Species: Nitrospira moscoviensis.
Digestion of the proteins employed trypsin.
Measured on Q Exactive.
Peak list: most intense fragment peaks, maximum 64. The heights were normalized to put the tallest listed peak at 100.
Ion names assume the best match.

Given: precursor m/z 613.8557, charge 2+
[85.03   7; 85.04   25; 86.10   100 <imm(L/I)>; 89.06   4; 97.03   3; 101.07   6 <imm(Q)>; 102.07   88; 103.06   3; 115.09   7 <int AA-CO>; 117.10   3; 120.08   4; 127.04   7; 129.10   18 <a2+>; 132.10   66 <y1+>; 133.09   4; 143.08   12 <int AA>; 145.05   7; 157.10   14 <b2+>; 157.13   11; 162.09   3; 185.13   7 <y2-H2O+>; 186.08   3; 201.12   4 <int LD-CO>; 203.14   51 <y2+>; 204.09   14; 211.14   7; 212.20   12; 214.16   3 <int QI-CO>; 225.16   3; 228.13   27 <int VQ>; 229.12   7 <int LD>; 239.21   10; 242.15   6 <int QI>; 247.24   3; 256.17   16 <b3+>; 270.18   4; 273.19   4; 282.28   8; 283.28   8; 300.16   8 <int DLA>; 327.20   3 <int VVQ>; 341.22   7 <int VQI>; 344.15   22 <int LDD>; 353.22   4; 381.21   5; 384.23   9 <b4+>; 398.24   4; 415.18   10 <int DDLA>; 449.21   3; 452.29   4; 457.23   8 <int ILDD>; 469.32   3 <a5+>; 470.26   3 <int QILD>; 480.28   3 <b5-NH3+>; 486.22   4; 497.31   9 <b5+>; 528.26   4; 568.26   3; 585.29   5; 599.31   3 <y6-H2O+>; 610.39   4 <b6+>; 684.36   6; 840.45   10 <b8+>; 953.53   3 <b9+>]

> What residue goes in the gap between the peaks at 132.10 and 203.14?
For a gap of 71.04, the match is alanine (A), with residue mass 71.04.

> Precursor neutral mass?
Applying (m/z − 1.00728) × 2 yields 1225.697 Da.

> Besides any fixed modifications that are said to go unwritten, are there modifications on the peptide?
Nope.

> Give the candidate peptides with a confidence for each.
GVVQILDDLAAL, probability 99%

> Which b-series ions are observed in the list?
b2, b3, b4, b5, b6, b8 and b9.

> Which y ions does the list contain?
y1 and y2.

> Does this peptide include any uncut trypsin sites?
It has none.

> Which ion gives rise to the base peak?
The signal at m/z 86.10 is annotated imm(L/I): the immonium ion of leucine or isoleucine.